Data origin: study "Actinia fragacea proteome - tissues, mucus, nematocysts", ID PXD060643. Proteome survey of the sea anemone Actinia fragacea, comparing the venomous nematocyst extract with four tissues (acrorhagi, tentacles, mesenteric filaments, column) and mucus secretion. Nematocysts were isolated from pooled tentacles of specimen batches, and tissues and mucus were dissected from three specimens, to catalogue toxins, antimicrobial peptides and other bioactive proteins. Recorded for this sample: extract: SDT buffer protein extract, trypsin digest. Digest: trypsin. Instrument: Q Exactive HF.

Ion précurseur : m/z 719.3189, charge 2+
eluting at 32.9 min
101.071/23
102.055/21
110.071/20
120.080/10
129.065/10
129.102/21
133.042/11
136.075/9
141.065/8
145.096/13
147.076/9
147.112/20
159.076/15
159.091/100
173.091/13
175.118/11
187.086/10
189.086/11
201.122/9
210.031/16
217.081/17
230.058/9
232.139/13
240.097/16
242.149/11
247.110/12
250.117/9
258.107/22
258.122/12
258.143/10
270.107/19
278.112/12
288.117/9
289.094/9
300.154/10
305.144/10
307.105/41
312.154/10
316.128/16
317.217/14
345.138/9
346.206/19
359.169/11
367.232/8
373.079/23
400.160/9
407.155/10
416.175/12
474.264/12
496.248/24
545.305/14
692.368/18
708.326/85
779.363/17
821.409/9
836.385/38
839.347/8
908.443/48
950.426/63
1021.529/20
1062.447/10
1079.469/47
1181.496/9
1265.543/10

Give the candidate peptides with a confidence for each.
TAWENGAPDYTGR (probable)

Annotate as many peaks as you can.
102.055 is imm(E) | 136.075 is imm(Y) | 145.096 is a2 | 159.091 is imm(W) | 173.091 is b2 | 175.118 is y1 | 232.139 is y2 | 359.169 is b3 | 496.248 is y4 | 708.326 is y6 | 779.363 is y7 | 836.385 is y8 | 950.426 is y9 | 1062.447 is y10-NH3 | 1079.469 is y10 | 1265.543 is y11

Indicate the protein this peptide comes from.
glycogenin glucosyltransferase (LOC116291870, A0A6P8HJB6, Actinia tenebrosa), residues 405 to 417.